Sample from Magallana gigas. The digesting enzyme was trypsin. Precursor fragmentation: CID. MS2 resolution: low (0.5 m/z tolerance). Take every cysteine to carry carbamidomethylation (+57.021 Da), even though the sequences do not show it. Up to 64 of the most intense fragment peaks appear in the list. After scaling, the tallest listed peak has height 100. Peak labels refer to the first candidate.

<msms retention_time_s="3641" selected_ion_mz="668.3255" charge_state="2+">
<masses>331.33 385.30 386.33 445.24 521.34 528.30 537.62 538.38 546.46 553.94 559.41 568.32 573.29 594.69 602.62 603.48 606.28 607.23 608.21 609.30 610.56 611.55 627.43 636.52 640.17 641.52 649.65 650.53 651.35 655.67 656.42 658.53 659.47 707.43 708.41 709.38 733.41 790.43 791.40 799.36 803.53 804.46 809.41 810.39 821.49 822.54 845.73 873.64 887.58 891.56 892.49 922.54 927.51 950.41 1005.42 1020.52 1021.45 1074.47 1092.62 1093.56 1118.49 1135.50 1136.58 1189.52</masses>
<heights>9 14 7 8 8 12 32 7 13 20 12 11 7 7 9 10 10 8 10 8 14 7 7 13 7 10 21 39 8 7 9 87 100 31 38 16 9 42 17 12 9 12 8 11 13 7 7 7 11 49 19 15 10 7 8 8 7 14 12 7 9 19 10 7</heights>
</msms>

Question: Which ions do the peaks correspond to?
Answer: [(331.33, "y3 +LAK"), (573.29, "y5 +EI"), (733.41, "y6 +C"), (790.43, "y7 +G"), (891.56, "y8 +T"), (1020.52, "y9 +E"), (1135.50, "y10 +D"), (568.32, "y10^2"), (445.24, "b4"), (546.46, "b5 +T"), (603.48, "b6 +G"), (1005.42, "b9 +CEI"), (1118.49, "b10 +L"), (1189.52, "b11 +A"), (873.64, "y8-H2O"), (528.30, "b5-H2O"), (659.47, "parent-H2O^2"), (791.40, "y7 isotope"), (1136.58, "y10 isotope")]

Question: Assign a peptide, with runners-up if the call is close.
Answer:
1. LSDETGCEILAK (confidence 99%)

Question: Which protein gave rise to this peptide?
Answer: Cysteine synthase 1 (CGI_10010546, K1P5D4), residues 48 to 59 (shared; other genes: 1).

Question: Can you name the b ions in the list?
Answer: b4, b5, b6, b9, b10 and b11.

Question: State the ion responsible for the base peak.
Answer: m/z 659.47 is identified as parent-H2O^2, representing the whole peptide after loss of water.